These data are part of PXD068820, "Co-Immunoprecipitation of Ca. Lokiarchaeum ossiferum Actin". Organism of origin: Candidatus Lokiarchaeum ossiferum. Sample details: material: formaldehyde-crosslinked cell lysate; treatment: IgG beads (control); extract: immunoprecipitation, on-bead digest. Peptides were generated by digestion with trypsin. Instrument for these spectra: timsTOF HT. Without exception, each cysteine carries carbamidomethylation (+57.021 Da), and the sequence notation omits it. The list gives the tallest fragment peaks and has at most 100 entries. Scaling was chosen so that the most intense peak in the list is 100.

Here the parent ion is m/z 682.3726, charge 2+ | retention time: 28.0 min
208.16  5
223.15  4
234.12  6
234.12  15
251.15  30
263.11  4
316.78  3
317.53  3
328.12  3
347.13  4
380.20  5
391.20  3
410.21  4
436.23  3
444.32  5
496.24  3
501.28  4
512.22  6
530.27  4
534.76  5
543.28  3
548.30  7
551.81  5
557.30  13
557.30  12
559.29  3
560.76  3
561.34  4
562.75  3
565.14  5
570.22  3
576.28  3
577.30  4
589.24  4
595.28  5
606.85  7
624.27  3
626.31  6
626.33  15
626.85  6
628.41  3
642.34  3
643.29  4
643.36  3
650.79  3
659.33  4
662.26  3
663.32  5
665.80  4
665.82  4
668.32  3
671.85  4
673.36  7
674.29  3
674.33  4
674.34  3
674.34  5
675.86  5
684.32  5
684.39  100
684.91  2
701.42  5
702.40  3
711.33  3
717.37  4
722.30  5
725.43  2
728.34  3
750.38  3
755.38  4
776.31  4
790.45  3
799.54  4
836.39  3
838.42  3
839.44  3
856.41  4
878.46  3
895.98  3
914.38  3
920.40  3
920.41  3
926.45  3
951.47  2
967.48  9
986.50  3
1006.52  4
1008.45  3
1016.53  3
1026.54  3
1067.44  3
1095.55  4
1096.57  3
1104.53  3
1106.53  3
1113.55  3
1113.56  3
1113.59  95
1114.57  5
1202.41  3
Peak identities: y4 = 444.32 | y7 +AAD = 701.42 | y10 +NNS = 1016.53 | y11 +P = 1113.59 | y11^2 = 557.30 | b2 +LH = 251.15 | b5 +PNN = 576.28 | b6 +S = 663.32 | b9 +AAD = 920.41 | b11 +LA = 1104.53 | y7-NH3 = 684.39 | y11-NH3 = 1096.57 | y11-H2O^2 = 548.30 | a2 = 223.15 | precursor-H2O^2 = 673.36
Plausible peptides:
1. LHPNNSAADLAIK (99%)
Modifications: none | Formula: C59H98N18O19 | Calculated monoisotopic mass: 1362.7256 Da | Error: +3.7 ppm | Source protein: Large ribosomal subunit protein uL23 (rpl23, A0ABY6HVP3) | Order not fixed by the main ion series: L1-H2, A7-D9, L10-A11, I12-K13